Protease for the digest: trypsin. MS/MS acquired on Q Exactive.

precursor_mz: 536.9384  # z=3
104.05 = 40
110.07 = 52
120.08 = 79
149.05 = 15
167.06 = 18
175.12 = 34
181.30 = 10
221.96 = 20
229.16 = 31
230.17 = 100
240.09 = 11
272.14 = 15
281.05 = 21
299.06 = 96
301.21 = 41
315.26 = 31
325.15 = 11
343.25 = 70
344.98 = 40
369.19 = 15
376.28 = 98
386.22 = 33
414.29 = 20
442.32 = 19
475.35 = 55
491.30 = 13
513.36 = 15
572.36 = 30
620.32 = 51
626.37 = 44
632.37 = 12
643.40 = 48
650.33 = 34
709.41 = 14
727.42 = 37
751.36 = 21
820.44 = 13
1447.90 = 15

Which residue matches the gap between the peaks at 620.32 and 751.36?
The match is methionine (M): gap 131.04, residue mass 131.04.

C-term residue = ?
Arginine, R.

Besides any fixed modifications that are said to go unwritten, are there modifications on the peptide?
Yes, the peptide carries a TMT 6/10/11-plex tag on the N-terminus.

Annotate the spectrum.
104.05,immonium M
120.08,immonium F
175.12,y1
230.17,tag ion
272.14,y2-NH3
315.26,a1
343.25,b1
369.19,y3-NH3
386.22,y3
620.32,y5
626.37,b4
709.41,b5-H2O
727.42,b5
751.36,y6

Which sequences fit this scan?
[+229.1629]-LPEGTMMSFPNR (0.99)

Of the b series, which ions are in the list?
b1, b4 and b5.

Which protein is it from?
Galectin (lgals2b, A0AB32TSX7), residues 102 to 113.